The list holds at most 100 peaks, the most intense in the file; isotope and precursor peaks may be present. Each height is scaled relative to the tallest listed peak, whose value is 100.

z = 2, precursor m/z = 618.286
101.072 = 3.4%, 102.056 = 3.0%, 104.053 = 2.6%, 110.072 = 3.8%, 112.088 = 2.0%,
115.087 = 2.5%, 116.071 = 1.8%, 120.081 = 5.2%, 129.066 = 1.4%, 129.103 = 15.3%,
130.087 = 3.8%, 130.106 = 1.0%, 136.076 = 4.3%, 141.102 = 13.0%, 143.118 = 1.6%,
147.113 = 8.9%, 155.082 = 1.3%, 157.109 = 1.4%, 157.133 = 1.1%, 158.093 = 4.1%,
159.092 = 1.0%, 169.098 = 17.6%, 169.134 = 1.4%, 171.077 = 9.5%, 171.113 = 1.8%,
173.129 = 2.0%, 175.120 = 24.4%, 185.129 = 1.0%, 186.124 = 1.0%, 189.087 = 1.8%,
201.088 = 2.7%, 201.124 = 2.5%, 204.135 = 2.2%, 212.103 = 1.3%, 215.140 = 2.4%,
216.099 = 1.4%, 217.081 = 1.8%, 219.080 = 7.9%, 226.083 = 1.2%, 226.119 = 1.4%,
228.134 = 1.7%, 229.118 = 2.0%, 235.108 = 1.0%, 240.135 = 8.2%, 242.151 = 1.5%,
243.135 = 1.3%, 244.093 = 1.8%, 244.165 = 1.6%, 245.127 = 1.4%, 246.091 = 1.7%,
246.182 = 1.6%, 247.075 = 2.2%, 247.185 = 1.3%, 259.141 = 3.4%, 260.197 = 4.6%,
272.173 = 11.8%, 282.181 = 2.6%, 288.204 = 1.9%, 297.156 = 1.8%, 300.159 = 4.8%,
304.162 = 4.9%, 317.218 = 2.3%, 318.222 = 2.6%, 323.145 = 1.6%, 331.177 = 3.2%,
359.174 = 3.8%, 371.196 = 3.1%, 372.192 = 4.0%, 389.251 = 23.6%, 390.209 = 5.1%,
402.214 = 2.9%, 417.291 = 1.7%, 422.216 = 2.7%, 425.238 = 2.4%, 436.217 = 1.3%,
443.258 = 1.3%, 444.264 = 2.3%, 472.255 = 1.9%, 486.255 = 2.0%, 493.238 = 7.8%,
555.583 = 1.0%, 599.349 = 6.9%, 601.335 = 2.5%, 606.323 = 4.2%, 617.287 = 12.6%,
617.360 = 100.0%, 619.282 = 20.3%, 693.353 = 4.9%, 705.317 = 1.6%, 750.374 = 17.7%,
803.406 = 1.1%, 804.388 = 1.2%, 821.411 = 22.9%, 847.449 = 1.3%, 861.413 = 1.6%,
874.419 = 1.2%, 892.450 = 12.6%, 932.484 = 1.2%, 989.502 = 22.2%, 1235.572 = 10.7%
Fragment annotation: 104.053 (imm. M), 112.088 (imm. R-NH3), 157.109 (y1-H2O), 158.093 (y1-NH3), 175.120 (y1), 216.099 (int AGS), 219.080 (a2), 240.135 (int PAA), 245.127 (y2-NH3), 247.075 (b2), 297.156 (int PAAG), 436.217 (y4), 486.255 (y11-H2O^2), 493.238 (y5), 606.323 (y6), 693.353 (y7), 750.374 (y8), 803.406 (y9-H2O), 804.388 (y9-NH3), 821.411 (y9), 892.450 (y10), 989.502 (y11), 1235.572 (parent)
Sequence: DMPAAGSLGSSSR
Chance of being right: 99%
PTMs: none
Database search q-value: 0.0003
From protein: Protocadherin Fat 1 (FAT1, Q14517)
Protein positions: 4467-4479
Neutral mass: 1234.557 Da

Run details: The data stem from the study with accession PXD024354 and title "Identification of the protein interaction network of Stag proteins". In terms of species, the sample is from Homo sapiens. The study maps chromatin-bound STAG1 (SA1) interaction partners in HCT116 cells with and without acute auxin-induced RAD21 (cohesin) degradation. SA1 immunoprecipitations from untreated, auxin-treated, control siRNA and SA1 siRNA cells, plus IgG mock pulldowns, were compared by label-free quantification in three biological replicates. Conditions of this sample: strain: HCT116 RAD21-mAID-mClover OsTIR1; material: chromatin-bound protein immunoprecipitate. enzyme=trypsin. Recorded on Q Exactive. Peaks come from MaxQuant's processed lists, in which most multiply charged fragments are given as 1+.